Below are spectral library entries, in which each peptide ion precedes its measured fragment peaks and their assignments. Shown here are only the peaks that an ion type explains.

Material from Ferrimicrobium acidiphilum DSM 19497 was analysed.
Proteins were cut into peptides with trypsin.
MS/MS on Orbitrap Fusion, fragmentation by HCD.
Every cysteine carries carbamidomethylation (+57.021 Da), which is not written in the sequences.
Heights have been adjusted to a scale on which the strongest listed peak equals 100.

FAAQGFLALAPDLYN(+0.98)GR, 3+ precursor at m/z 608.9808
185.091 = 2 <PD-CO internal>
185.128 = 2 <LA internal>
191.118 = 2 <a2>
213.087 = 10 <PD internal>
219.113 = 3 <b2>
232.140 = 23 <y2>
284.124 = 1 <APD internal>
326.171 = 5 <PDL internal>
347.168 = 11 <y3>
389.219 = 3 <GFLA internal>
409.197 = 2 <y7-H2O++>
453.720 = 6 <y8++>
475.228 = 2 <b5>
510.232 = 15 <y4>
622.299 = 6 <b6>
623.313 = 25 <y5>
707.386 = 2 <a7>
717.372 = 2 <b7-H2O>
718.357 = 3 <b7-NH3>
735.382 = 12 <b7>
738.341 = 22 <y6>
778.423 = 4 <a8>
788.410 = 5 <b8-H2O>
789.398 = 6 <b8-NH3>
806.419 = 35 <b8>
817.388 = 2 <y7-H2O>
818.373 = 2 <y7-NH3>
835.394 = 100 <y7>
901.495 = 2 <b9-H2O>
906.431 = 17 <y8>
919.502 = 9 <b9>
990.536 = 4 <b10>
1019.515 = 7 <y9>
1090.551 = 3 <y10>
ID confidence: 0.98

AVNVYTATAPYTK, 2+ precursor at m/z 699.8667
143.118 = 10 <a2>
171.113 = 14 <b2>
186.124 = 14 <VN-CO internal>
214.119 = 7 <VN internal>
285.156 = 39 <b3>
356.231 = 13 <a4>
384.225 = 15 <b4>
508.277 = 31 <y4>
579.315 = 10 <y5>
648.330 = 5 <b6>
680.362 = 19 <y6>
751.403 = 23 <y7>
852.449 = 54 <y8>
997.503 = 8 <y9-H2O>
1015.514 = 100 <y9>
1114.578 = 19 <y10>
1228.620 = 17 <y11>
ID confidence: 0.99